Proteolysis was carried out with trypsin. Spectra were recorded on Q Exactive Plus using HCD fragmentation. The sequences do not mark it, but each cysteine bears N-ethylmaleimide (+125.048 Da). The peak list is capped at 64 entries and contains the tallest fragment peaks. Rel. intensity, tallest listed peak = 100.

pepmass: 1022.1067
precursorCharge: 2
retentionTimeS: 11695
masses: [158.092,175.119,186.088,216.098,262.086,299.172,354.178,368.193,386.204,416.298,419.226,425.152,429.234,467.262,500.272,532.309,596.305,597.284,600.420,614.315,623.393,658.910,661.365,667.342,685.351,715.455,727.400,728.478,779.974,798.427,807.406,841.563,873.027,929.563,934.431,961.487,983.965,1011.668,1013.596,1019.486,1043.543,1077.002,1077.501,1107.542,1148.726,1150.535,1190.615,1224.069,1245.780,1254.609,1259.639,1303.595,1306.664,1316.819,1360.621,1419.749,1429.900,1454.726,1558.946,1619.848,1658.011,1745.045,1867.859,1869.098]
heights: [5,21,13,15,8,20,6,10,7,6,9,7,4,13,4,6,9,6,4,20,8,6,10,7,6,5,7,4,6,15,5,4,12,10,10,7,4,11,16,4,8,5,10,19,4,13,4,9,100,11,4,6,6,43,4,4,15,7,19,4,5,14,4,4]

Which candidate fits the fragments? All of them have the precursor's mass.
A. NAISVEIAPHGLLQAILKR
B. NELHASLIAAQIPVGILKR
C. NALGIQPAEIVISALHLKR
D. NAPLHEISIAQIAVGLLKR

The answer is A, NAISVEIAPHGLLQAILKR. Matched b and y ions: 25 for A, 3 for B, 8 for C and 5 for D.

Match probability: 0.99
What each peak is: 1245.780 (y11); 1316.819 (y12); 175.119 (y1); 614.315 (b6); 299.172 (b3); 1558.946 (y14); 1013.596 (precursor-NH3 2+); 1429.900 (y13); 1745.045 (y16); 467.262 (b5-H2O); 186.088 (b2); 873.027 (y16 2+); 1011.668 (y9); 929.563 (y17 2+); 368.193 (b4-H2O); 596.305 (b6-H2O); 623.393 (y11 2+); 727.400 (b7); 386.204 (b4); 658.910 (y12 2+); 416.298 (y3); 597.284 (b6-NH3); 779.974 (y14 2+); 1658.011 (y15); 158.092 (a2); 715.455 (y13 2+); 841.563 (y7); 1148.726 (y10); 728.478 (y6); 1869.098 (b18); 600.420 (y5); 429.234 (int(ISVE))